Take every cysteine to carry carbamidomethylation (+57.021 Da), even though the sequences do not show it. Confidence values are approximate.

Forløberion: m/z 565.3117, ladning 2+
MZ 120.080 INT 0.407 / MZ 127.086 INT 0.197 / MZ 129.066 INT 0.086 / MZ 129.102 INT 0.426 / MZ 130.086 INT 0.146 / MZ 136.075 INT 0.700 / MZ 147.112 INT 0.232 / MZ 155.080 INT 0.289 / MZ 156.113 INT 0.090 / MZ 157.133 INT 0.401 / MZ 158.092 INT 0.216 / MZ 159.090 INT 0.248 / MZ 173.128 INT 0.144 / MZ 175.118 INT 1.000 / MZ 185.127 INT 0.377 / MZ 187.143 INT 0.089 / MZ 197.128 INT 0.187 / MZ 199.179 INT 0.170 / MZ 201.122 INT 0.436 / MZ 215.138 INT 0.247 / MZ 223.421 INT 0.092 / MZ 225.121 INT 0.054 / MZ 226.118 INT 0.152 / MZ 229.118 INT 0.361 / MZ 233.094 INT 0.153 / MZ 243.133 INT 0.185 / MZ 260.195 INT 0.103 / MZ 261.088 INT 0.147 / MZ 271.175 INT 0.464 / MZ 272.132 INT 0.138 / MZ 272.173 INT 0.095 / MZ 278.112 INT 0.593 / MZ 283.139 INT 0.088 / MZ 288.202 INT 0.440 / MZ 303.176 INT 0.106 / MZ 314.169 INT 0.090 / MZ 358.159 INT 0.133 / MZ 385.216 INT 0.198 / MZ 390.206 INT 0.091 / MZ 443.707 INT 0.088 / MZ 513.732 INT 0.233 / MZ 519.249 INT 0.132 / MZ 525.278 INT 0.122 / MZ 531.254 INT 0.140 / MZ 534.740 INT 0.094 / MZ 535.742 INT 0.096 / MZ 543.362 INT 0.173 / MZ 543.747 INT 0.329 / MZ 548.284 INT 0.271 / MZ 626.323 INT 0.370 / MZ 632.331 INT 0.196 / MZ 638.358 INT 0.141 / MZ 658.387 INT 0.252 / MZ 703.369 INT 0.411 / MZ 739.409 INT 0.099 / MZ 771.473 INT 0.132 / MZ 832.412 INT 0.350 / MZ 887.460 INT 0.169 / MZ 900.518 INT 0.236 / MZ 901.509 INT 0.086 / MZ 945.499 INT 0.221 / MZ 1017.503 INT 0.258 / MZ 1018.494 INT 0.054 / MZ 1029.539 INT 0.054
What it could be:
  ALLEALETNR | 99%
Molecular formula: C48H84N14O17
Monoisotopic mass: 1128.6139 Da
Intensity explained: 25%
Backbone bonds with an ion: 7 of 9
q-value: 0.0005
Protein match: Centrosomal protein of 78 kDa (Cep78, Q6IRU7)
Observed mass: 1128.609 Da
What each peak is: y1 (175.118), y6 (703.369), a2 (157.133), b2 (185.127), y7 (832.412), y8 (945.499), y1-NH3 (158.092), y5 (632.331), y2-NH3 (272.132), y4 (519.249), y3 (390.206), int LEA (314.169)

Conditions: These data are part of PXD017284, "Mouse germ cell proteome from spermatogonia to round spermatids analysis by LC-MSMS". The sample was prepared from Mus musculus. Conditions of this sample: material: male germ cells; fraction: fraction 1. Enzyme used for proteolysis: trypsin. Run on Q Exactive HF, fragmented with HCD.